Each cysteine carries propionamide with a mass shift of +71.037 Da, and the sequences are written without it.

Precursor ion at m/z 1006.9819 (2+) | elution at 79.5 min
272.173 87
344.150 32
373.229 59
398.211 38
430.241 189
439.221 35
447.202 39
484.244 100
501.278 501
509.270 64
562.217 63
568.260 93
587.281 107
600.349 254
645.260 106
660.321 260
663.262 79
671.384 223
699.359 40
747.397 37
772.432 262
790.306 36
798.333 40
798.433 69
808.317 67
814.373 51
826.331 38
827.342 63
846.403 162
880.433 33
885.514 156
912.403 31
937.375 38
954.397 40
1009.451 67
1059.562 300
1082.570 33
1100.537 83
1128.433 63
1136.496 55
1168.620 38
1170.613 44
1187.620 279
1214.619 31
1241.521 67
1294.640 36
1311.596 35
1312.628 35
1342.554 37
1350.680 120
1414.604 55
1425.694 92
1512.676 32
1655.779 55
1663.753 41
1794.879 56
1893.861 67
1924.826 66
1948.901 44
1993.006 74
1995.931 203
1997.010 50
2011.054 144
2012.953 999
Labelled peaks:
- 272.173: y2 +PR
- 430.241: y4 +GT
- 501.278: y5 +A
- 600.349: y6 +V
- 671.384: y7 +A
- 772.432: y8 +T
- 885.514: y9 +L
- 1059.562: y10 +C
- 1187.620: y11 +Q
- 1350.680: y12 +Y
- 1794.879: y16
- 562.217: b5
- 663.262: b6 +T
- 826.331: b7 +Y
- 954.397: b8 +Q
- 1128.433: b9 +C
- 1241.521: b10 +L
- 1342.554: b11 +T
- 1512.676: b13 +AV
- 484.244: y5-NH3
- 1663.753: y15-H2O
- 645.260: b6-H2O
- 808.317: b7-H2O
- 937.375: b8-NH3
- 798.333: a7
- 2012.953: prec
Call: SMIDDTYQCLTAVAGTPR
How sure: high
Modified residues: only the fixed ones
Precursor error: +7.4 ppm
Explained intensity: 62%
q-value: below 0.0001
Protein: Neurochondrin (NCDN, Q9UBB6)
Residues the ladder does not order: S1-M2, I3-D5, G15-T16, P17-R18

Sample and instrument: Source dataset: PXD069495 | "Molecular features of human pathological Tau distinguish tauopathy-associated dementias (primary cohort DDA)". Organism: Homo sapiens. The sample: material: cerebral cortex; clinical group: chronic traumatic encephalopathy; extract: sarkosyl-insoluble fraction. Digested with trypsin. What were the spectra measured on? timsTOF Pro.